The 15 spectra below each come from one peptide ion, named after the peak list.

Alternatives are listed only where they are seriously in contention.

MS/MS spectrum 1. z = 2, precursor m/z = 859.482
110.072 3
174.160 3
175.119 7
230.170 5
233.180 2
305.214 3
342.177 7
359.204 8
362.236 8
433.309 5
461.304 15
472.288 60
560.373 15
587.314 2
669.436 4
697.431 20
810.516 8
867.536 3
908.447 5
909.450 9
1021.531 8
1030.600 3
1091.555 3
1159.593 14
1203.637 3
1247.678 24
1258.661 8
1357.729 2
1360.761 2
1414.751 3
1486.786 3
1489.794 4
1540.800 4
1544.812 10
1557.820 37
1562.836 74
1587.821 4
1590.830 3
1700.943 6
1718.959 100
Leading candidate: [TMTpro]-GVVHIGYTDLPSR
P(correct): 0.99
Could also be: nothing close
Mods: a TMTpro tag on the N-terminus
Chemical formula: C71[13C]7H125N19[15N]2O22
Bond coverage: 11 of 12
Labelled peaks: 110.072 -> immonium H, 175.119 -> y1, 305.214 -> intact tag, 342.177 -> y3-NH3, 359.204 -> y3, 362.236 -> b1, 433.309 -> a2, 461.304 -> b2, 472.288 -> y4, 560.373 -> b3, 587.314 -> y5, 669.436 -> a4, 697.431 -> b4, 810.516 -> b5, 867.536 -> b6, 908.447 -> y8, 1021.531 -> y9, 1030.600 -> b7

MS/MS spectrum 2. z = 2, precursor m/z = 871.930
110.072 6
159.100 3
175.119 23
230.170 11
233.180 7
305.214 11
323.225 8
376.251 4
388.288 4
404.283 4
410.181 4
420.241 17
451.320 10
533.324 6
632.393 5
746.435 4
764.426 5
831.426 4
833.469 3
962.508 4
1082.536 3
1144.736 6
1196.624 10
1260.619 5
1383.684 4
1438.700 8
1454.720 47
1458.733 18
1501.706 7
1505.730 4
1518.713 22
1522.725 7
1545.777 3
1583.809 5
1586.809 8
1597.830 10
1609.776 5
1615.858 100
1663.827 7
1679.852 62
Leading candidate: [TMTpro]-DIVNM[Oxidation]LM[Oxidation]YHDR
P(correct): 0.90
Could also be: nothing close
Mods: a TMTpro tag on the N-terminus, oxidation on M5 and oxidation on M7
Chemical formula: C68[13C]7H120N18[15N]2O23S2
Bond coverage: 5 of 10
Labelled peaks: 110.072 -> immonium H, 175.119 -> y1, 305.214 -> intact tag, 410.181 -> y3-NH3, 420.241 -> b1, 533.324 -> b2, 632.393 -> b3, 746.435 -> b4

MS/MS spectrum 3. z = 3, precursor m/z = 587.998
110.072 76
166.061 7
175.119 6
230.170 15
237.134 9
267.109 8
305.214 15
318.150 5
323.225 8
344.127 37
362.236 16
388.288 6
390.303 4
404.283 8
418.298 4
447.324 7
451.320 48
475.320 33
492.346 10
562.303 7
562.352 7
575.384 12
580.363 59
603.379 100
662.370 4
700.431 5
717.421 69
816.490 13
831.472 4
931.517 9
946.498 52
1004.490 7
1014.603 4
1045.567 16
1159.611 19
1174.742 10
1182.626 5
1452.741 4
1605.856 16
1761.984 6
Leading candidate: [TMTpro]-GLQPMDVHEK[TMTpro]
P(correct): 0.99
Could also be: nothing close
Mods: a TMTpro tag on the N-terminus and a TMTpro tag on K10
Chemical formula: C65[13C]14H130N16[15N]4O22S
Bond coverage: 9 of 9
Labelled peaks: 110.072 -> immonium H, 237.134 -> int VH, 267.109 -> int HE, 305.214 -> intact tag, 344.127 -> int PMD, 362.236 -> b1, 447.324 -> a2, 451.320 -> y1, 475.320 -> b2, 562.352 -> y2-H2O, 575.384 -> a3, 580.363 -> y2, 603.379 -> b3, 700.431 -> b4, 717.421 -> y3, 816.490 -> y4, 831.472 -> b5, 931.517 -> y5, 946.498 -> b6, 1045.567 -> b7, 1159.611 -> y7, 1182.626 -> b8, 1761.984 -> prec

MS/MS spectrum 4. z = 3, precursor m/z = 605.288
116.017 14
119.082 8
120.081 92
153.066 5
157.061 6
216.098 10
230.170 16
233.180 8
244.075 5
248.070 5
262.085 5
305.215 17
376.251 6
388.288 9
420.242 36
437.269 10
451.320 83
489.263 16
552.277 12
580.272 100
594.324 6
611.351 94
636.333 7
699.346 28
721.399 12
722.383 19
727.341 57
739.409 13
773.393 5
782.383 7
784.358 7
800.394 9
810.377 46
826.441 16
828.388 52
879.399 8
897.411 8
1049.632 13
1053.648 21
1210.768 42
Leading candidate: [TMTpro]-DC[Carbamidomethyl]FTC[Carbamidomethyl]SQC[Carbamidomethyl]K[TMTpro]
P(correct): 0.99
Could also be: nothing close
Mods: a TMTpro tag on the N-terminus, carbamidomethylation on C2, carbamidomethylation on C5, carbamidomethylation on C8 and a TMTpro tag on K9
Chemical formula: C62[13C]14H122N16[15N]4O24S3
Bond coverage: 8 of 8
Labelled peaks: 120.081 -> immonium F, 216.098 -> int SQ, 244.075 -> int TC[Carbamidomethyl]-H2O, 248.070 -> int C[Carbamidomethyl]S, 262.085 -> int TC[Carbamidomethyl], 305.215 -> intact tag, 420.242 -> b1, 451.320 -> y1, 552.277 -> a2, 580.272 -> b2, 594.324 -> y2-NH3, 611.351 -> y2, 699.346 -> a3, 721.399 -> y3-H2O, 722.383 -> y3-NH3, 727.341 -> b3, 739.409 -> y3, 800.394 -> a4, 810.377 -> b4-H2O, 826.441 -> y4, 828.388 -> b4

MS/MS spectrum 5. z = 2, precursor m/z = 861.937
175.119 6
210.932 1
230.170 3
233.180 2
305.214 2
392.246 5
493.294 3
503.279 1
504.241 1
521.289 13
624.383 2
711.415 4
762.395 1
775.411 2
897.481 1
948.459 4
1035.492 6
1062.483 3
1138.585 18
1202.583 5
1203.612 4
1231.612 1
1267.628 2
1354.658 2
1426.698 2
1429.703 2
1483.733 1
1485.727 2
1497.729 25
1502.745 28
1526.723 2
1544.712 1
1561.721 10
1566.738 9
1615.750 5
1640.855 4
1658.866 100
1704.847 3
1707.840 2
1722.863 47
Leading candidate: [TMTpro]-SEPGSGESPVM[Oxidation]AVR
P(correct): 0.90
Could also be: nothing close
Mods: a TMTpro tag on the N-terminus and oxidation on M11
Chemical formula: C65[13C]7H120N18[15N]2O26S
Bond coverage: 7 of 13
Labelled peaks: 175.119 -> y1, 305.214 -> intact tag, 392.246 -> b1, 493.294 -> a2, 503.279 -> b2-H2O, 521.289 -> b2, 624.383 -> y6-CH4SO, 711.415 -> y7-CH4SO, 762.395 -> b5, 775.411 -> y7, 897.481 -> y9-CH4SO, 948.459 -> b7, 1035.492 -> b8, 1138.585 -> y12-CH4SO, 1202.583 -> y12, 1203.612 -> a10, 1231.612 -> b10, 1267.628 -> y13-CH4SO, 1722.863 -> prec

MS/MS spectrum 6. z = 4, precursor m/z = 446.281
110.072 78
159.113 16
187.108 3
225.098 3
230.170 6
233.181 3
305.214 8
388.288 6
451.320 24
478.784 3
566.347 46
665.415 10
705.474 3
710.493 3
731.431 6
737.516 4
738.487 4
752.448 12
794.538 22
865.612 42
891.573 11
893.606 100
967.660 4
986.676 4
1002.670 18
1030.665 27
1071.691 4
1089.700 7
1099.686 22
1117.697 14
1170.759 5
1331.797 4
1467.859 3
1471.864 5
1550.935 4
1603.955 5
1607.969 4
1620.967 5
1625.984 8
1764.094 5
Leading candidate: [TMTpro]-K[TMTpro]GVHSVDK[TMTpro]
P(correct): 0.99
Could also be: nothing close
Mods: a TMTpro tag on the N-terminus, a TMTpro tag on K1 and a TMTpro tag on K8
Chemical formula: C61[13C]21H139N15[15N]6O21
Bond coverage: 7 of 7
Labelled peaks: 110.072 -> immonium H, 159.113 -> int SV-CO, 187.108 -> int SV, 225.098 -> int HS, 305.214 -> intact tag, 451.320 -> y1, 566.347 -> y2, 665.415 -> y3, 737.516 -> b1, 752.448 -> y4, 794.538 -> b2, 865.612 -> a3, 893.606 -> b3, 1002.670 -> a4, 1030.665 -> b4, 1089.700 -> a5, 1099.686 -> b5-H2O, 1117.697 -> b5, 1331.797 -> b7

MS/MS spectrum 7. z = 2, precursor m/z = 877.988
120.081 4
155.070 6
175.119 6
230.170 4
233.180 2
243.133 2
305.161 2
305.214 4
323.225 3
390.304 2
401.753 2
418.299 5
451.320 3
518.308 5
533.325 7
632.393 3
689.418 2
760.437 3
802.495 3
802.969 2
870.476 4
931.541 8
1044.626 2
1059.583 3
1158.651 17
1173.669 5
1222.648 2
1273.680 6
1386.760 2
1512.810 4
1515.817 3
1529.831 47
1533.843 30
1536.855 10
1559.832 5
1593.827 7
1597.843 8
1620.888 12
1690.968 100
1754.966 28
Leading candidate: [TMTpro]-LDVGLELEM[Oxidation]LFR
P(correct): 0.90
Could also be: nothing close
Mods: a TMTpro tag on the N-terminus and oxidation on M9
Chemical formula: C73[13C]7H132N16[15N]2O23S
Bond coverage: 9 of 11
Labelled peaks: 120.081 -> immonium F, 175.119 -> y1, 305.161 -> y2-NH3, 305.214 -> intact tag, 390.304 -> a1, 418.299 -> b1, 518.308 -> y4-CH4SO, 533.325 -> b2, 632.393 -> b3, 689.418 -> b4, 760.437 -> y6-CH4SO, 802.495 -> b5, 931.541 -> b6, 1044.626 -> b7, 1059.583 -> y9-CH4SO, 1158.651 -> y10-CH4SO, 1173.669 -> b8, 1222.648 -> y10, 1273.680 -> y11-CH4SO, 1754.966 -> prec

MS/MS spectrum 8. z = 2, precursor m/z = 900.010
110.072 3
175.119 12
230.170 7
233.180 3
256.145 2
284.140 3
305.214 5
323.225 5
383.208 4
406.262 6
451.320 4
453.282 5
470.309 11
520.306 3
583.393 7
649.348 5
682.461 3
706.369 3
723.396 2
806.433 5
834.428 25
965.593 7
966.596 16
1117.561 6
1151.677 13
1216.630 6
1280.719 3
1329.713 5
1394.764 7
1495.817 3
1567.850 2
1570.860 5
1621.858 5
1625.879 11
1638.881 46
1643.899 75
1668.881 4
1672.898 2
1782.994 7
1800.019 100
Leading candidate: [TMTpro]-TNEGQPWVLPVVR
P(correct): 0.99
Could also be: nothing close
Mods: a TMTpro tag on the N-terminus
Chemical formula: C76[13C]7H132N20[15N]2O22
Bond coverage: 9 of 12
Labelled peaks: 175.119 -> y1, 305.214 -> intact tag, 383.208 -> int PWV, 406.262 -> b1, 453.282 -> y4-NH3, 470.309 -> y4, 520.306 -> b2, 583.393 -> y5, 649.348 -> b3, 682.461 -> y6, 706.369 -> b4, 806.433 -> a5, 834.428 -> b5, 965.593 -> y8, 1117.561 -> b7, 1216.630 -> b8, 1329.713 -> b9

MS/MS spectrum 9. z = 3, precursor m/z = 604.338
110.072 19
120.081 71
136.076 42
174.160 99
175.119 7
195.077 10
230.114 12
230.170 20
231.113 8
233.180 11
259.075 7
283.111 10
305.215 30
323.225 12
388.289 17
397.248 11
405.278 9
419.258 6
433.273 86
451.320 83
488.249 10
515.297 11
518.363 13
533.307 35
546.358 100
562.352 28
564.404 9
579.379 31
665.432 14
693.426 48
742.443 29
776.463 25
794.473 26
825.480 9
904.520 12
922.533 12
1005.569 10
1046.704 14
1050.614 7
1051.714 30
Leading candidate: [TMTpro]-QLFTQM[Oxidation]YQK[TMTpro]
P(correct): 0.99
Could also be: nothing close
Mods: a TMTpro tag on the N-terminus, oxidation on M6 and a TMTpro tag on K9
Chemical formula: C70[13C]14H133N15[15N]4O22S
Bond coverage: 8 of 8
Labelled peaks: 120.081 -> immonium F, 136.076 -> immonium Y, 230.114 -> int TQ, 305.215 -> intact tag, 405.278 -> a1, 433.273 -> b1, 451.320 -> y1, 518.363 -> a2, 546.358 -> b2, 562.352 -> y2-NH3, 579.379 -> y2, 665.432 -> a3, 693.426 -> b3, 742.443 -> y3, 776.463 -> b4-H2O, 794.473 -> b4, 825.480 -> y4-CH4SO, 904.520 -> b5-H2O, 922.533 -> b5, 1005.569 -> b6-CH4SO

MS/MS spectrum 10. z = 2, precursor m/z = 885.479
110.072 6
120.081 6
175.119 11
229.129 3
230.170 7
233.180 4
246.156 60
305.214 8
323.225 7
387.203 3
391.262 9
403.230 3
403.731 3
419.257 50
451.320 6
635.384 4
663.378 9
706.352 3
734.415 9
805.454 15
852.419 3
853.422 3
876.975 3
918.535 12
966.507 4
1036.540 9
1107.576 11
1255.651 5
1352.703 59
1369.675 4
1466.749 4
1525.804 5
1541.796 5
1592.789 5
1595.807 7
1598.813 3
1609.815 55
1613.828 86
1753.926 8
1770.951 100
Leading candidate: [TMTpro]-NPFAALFSSVADAR
P(correct): 0.99
Could also be: nothing close
Mods: a TMTpro tag on the N-terminus
Chemical formula: C74[13C]7H125N19[15N]2O23
Bond coverage: 7 of 13
Labelled peaks: 120.081 -> immonium F, 175.119 -> y1, 229.129 -> y2-NH3, 246.156 -> y2, 305.214 -> intact tag, 387.203 -> int PFAA, 391.262 -> a1, 403.230 -> int FAAL, 419.257 -> b1, 635.384 -> a3, 663.378 -> b3, 734.415 -> b4, 805.454 -> b5, 852.419 -> y8, 918.535 -> b6, 1036.540 -> y10, 1107.576 -> y11

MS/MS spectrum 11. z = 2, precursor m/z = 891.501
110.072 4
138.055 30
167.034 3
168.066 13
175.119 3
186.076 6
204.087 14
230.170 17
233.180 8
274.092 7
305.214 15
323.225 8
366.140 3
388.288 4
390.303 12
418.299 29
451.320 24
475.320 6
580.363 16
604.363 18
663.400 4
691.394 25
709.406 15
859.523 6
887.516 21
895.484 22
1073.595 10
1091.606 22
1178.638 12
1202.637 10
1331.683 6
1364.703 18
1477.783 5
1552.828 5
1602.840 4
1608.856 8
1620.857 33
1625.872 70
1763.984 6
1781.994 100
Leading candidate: [TMTpro]-IGESPVWEEK[TMTpro]
P(correct): 0.99
Could also be: nothing close
Mods: a TMTpro tag on the N-terminus and a TMTpro tag on K10
Chemical formula: C69[13C]14H130N14[15N]4O24
Bond coverage: 8 of 9
Labelled peaks: 305.214 -> intact tag, 390.303 -> a1, 418.299 -> b1, 451.320 -> y1, 475.320 -> b2, 580.363 -> y2, 604.363 -> b3, 663.400 -> a4, 691.394 -> b4, 709.406 -> y3, 859.523 -> a6, 887.516 -> b6, 895.484 -> y4, 1073.595 -> b7, 1091.606 -> y6, 1178.638 -> y7, 1202.637 -> b8, 1331.683 -> b9, 1364.703 -> y9, 1781.994 -> prec

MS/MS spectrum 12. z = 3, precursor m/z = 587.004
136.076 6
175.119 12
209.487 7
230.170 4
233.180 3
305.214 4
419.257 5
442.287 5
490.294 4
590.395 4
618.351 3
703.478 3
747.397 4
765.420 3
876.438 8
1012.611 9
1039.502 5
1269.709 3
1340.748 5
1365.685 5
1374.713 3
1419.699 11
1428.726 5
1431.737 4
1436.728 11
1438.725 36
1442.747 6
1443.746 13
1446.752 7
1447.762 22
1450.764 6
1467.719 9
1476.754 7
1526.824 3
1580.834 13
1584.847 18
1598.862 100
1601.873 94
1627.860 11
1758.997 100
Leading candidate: [TMTpro]-NAQEEYIK[TMTpro]R
P(correct): 0.90
Could also be: nothing close
Mods: a TMTpro tag on the N-terminus and a TMTpro tag on K8
Chemical formula: C65[13C]14H129N17[15N]4O23
Bond coverage: 7 of 8
Labelled peaks: 136.076 -> immonium Y, 175.119 -> y1, 305.214 -> intact tag, 419.257 -> b1, 442.287 -> y4++, 490.294 -> b2, 590.395 -> y2-NH3, 618.351 -> b3, 703.478 -> y3-NH3, 747.397 -> b4, 876.438 -> b5, 1012.611 -> y5, 1039.502 -> b6, 1269.709 -> y7, 1340.748 -> y8, 1758.997 -> prec

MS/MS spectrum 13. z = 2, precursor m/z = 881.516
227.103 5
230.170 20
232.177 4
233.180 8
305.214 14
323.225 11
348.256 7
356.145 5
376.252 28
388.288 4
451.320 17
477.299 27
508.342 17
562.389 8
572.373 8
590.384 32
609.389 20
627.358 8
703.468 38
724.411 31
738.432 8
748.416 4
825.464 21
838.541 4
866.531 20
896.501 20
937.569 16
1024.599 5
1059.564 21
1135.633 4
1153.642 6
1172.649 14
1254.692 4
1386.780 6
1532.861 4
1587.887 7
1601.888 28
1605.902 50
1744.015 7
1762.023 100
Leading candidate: [TMTpro]-ATILYASETGK[TMTpro]
P(correct): 0.99
Could also be: nothing close
Mods: a TMTpro tag on the N-terminus and a TMTpro tag on K11
Chemical formula: C67[13C]14H134N14[15N]4O24
Bond coverage: 10 of 10
Labelled peaks: 305.214 -> intact tag, 348.256 -> a1, 376.252 -> b1, 451.320 -> y1, 477.299 -> b2, 508.342 -> y2, 562.389 -> a3, 572.373 -> b3-H2O, 590.384 -> b3, 609.389 -> y3, 703.468 -> b4, 738.432 -> y4, 825.464 -> y5, 838.541 -> a5, 866.531 -> b5, 896.501 -> y6, 937.569 -> b6, 1024.599 -> b7, 1059.564 -> y7, 1135.633 -> b8-H2O, 1153.642 -> b8, 1172.649 -> y8, 1254.692 -> b9, 1386.780 -> y10, 1762.023 -> prec

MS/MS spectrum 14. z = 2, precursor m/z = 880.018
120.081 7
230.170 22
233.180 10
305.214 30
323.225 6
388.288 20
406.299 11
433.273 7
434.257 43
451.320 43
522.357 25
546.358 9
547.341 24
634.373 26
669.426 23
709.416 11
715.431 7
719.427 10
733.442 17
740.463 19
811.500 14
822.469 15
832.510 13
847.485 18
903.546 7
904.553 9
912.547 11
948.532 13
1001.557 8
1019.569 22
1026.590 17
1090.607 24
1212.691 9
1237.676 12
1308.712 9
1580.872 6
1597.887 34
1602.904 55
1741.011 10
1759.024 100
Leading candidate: [TMTpro]-ELSVNTAAFAK[TMTpro]
P(correct): 0.99
Could also be: nothing close
Mods: a TMTpro tag on the N-terminus and a TMTpro tag on K11
Chemical formula: C67[13C]14H133N15[15N]4O23
Bond coverage: 10 of 10
Labelled peaks: 120.081 -> immonium F, 305.214 -> intact tag, 434.257 -> b1, 451.320 -> y1, 522.357 -> y2, 547.341 -> b2, 634.373 -> b3, 669.426 -> y3, 715.431 -> b4-H2O, 733.442 -> b4, 740.463 -> y4, 811.500 -> y5, 847.485 -> b5, 912.547 -> y6, 948.532 -> b6, 1001.557 -> b7-H2O, 1019.569 -> b7, 1026.590 -> y7, 1090.607 -> b8, 1212.691 -> y9, 1237.676 -> b9, 1308.712 -> b10, 1759.024 -> prec

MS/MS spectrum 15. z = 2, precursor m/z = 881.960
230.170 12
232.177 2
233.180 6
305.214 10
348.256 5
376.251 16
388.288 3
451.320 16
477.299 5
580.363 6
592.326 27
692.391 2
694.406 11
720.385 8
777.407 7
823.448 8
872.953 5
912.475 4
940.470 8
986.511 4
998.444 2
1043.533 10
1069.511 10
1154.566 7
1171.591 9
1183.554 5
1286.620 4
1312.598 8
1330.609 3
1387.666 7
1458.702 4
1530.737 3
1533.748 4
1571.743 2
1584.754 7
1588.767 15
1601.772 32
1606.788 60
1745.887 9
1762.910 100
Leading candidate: [TMTpro]-ATDQGYENEK[TMTpro]
P(correct): 0.99
Could also be: nothing close
Mods: a TMTpro tag on the N-terminus and a TMTpro tag on K10
Chemical formula: C63[13C]14H121N15[15N]4O27
Bond coverage: 9 of 9
Labelled peaks: 305.214 -> intact tag, 348.256 -> a1, 376.251 -> b1, 451.320 -> y1, 477.299 -> b2, 580.363 -> y2, 592.326 -> b3, 692.391 -> a4, 694.406 -> y3, 720.385 -> b4, 777.407 -> b5, 823.448 -> y4, 872.953 -> prec-H2O++, 912.475 -> a6, 940.470 -> b6, 986.511 -> y5, 1043.533 -> y6, 1069.511 -> b7, 1154.566 -> y7-NH3, 1171.591 -> y7, 1183.554 -> b8, 1286.620 -> y8, 1312.598 -> b9, 1387.666 -> y9, 1762.910 -> prec

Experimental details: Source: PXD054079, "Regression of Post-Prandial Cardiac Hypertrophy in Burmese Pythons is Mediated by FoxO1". The sample was prepared from Python bivittatus. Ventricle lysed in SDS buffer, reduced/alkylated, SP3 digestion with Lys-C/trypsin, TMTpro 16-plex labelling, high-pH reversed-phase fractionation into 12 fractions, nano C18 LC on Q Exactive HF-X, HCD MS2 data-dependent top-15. Digestion: trypsin. Measurements were performed with Q Exactive HF-X as the instrument. These are deconvoluted peaks, so an ion of higher charge, the precursor included, can appear at its 1+ m/z.